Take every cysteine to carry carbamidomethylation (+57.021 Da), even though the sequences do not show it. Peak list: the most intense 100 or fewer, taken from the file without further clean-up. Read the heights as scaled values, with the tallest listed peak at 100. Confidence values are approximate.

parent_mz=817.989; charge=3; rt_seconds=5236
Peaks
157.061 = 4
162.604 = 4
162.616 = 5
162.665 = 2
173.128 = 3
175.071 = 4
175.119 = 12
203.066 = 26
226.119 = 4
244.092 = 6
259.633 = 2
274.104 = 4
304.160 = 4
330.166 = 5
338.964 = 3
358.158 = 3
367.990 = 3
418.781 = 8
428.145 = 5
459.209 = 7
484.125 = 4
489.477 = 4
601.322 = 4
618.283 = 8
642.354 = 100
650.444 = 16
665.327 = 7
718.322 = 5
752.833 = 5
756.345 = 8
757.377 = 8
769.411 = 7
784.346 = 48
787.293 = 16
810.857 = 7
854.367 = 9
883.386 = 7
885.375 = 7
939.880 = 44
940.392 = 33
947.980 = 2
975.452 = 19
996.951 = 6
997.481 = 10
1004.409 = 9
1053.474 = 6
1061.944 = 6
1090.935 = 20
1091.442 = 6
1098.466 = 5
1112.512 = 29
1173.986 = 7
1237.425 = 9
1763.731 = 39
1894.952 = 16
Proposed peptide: SDAGDENGSDNFMHSMDPQLER 90%
PTMs: none | Monoisotopic mass: 2450.9703 Da | Intensity explained: 41% | Bonds covered: 10 of 21 | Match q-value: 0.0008 | Protein match: dynamin GTPase (dnm1a, A0A6P6MTJ5) | Residues: 638-659 | Measured neutral mass: 2450.945 Da | Residues whose order the peaks leave open: S1-D2, G4-N7, G8-D10, N11-M13, S15-M16, P18-L20
What each peak is: 175.07 is a2, 175.12 is y1, 203.07 is b2, 226.12 is PQ internal, 244.09 is EN internal, 274.10 is b3, 304.16 is y2, 428.15 is b5-H2O, 642.35 is y5, 752.83 is y12^2+, 757.38 is y6, 975.45 is y8, 1112.51 is y9, 1763.73 is y15

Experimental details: The sample under study is from Carassius carassius. Sample conditions: material: brain; extract: phosphopeptides (TiO2 enrichment). Protease for the digest: trypsin. The mass spectrometer used for acquisition was Q Exactive.